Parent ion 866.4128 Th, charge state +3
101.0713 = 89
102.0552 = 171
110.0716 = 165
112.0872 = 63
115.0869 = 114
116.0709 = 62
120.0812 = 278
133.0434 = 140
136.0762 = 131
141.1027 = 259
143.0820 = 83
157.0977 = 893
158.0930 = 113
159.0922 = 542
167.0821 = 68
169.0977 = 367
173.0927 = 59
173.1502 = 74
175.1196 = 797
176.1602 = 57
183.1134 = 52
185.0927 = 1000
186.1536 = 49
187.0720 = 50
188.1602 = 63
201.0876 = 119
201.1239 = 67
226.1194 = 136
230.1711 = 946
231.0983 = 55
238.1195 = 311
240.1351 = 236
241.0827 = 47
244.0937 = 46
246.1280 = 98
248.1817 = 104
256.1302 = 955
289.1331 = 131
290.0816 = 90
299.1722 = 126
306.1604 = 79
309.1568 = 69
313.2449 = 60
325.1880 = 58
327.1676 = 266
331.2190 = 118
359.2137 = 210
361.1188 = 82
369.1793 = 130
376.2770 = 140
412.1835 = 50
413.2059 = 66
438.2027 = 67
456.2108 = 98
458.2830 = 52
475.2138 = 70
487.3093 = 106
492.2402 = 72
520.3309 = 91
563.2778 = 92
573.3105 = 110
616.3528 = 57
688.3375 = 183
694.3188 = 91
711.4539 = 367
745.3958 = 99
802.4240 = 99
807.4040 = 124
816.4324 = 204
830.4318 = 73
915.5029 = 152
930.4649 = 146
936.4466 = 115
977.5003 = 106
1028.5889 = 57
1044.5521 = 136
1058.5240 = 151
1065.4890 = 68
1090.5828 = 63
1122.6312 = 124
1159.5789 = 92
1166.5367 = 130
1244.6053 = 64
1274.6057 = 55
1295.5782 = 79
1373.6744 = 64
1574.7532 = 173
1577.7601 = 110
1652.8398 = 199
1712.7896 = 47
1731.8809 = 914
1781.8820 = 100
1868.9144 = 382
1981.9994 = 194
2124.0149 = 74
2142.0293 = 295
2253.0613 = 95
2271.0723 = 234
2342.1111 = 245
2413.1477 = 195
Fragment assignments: 175.1196 [y1 +R], 306.1604 [y2 +M], 492.2402 [y3 +W], 563.2778 [y4 +A], 694.3188 [y5 +M], 807.4040 [y6 +L], 936.4466 [y7 +E], 1065.4890 [y8 +E], 1166.5367 [y9 +T], 1295.5782 [y10 +E], 1652.8398 [y11 +K[TMT6plex]], 1781.8820 [y12 +E], 1868.9144 [y13 +S], 1981.9994 [y14 +L], 2142.0293 [y15 +C[Carbamidomethyl]], 2271.0723 [y16 +E], 2342.1111 [y17 +A], 2413.1477 [y18 +A], 185.0927 [b2 +SP], 256.1302 [b3 +A], 327.1676 [b4 +A], 456.2108 [b5 +E], 158.0930 [y1-NH3], 289.1331 [y2-NH3], 475.2138 [y3-NH3], 2124.0149 [y15-H2O], 2253.0613 [y16-H2O], 167.0821 [b2-H2O], 238.1195 [b3-H2O], 309.1568 [b4-H2O], 438.2027 [b5-H2O], 157.0977 [a2], 299.1722 [a4], 115.0869 [internal AA-CO], 141.1027 [internal PA-CO], 143.0820 [internal AA], 169.0977 [internal PA], 173.0927 [internal AE-CO], 183.1134 [internal LS-H2O], 201.0876 [internal AE], 201.1239 [internal LS], 231.0983 [internal ET], 240.1351 [internal PAA], 290.0816 [internal EC[Carbamidomethyl]], 361.1188 [internal AEC[Carbamidomethyl]], 369.1793 [internal PAAE], 487.3093 [internal EK[TMT6plex]], 616.3528 [internal EK[TMT6plex]E], 102.0552 [immonium E], 112.0872 [immonium R-NH3], 133.0434 [immonium C(cam)], 159.0922 [immonium W], 230.1711 [intact tag]
Peptide: SPAAEC[Carbamidomethyl]LSEK[TMT6plex]ETEELMAWMR
Assignment confidence: almost certain
PTMs: carbamidomethylation on C6 and a TMT 6/10/11-plex tag on K10 | Formula: C107[13C]4H178N27[15N]O37S3 | Precursor mass error: -0.3 ppm | Explained intensity: 66% | Bond coverage: 18 of 19 | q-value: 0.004 | From protein: Heat shock protein 75 kDa, mitochondrial (TRAP1, Q12931) | Species: Homo sapiens | Residues the ladder does not order: S1-P2

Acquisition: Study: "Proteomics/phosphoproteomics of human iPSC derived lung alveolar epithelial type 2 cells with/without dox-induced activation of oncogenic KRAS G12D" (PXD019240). Sampled organism(s): Homo sapiens. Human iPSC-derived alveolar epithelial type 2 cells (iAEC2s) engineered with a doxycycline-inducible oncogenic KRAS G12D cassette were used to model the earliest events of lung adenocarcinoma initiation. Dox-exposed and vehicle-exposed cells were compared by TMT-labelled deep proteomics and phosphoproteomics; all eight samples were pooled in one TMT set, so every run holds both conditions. The sample: strain: iPSC line with NKX2-1 GFP and SFTPC tdTomato reporters; material: iPSC-derived alveolar epithelial type 2 cells; genotype: doxycycline-inducible KRAS G12D in AAVS1; extract: whole proteome; tmt mix: doxycycline vs vehicle. Peptides were produced with trypsin as the protease. These spectra were measured on Q Exactive HF-X. Multiply charged fragments may be listed at their singly charged m/z, since the data were charge-deconvoluted.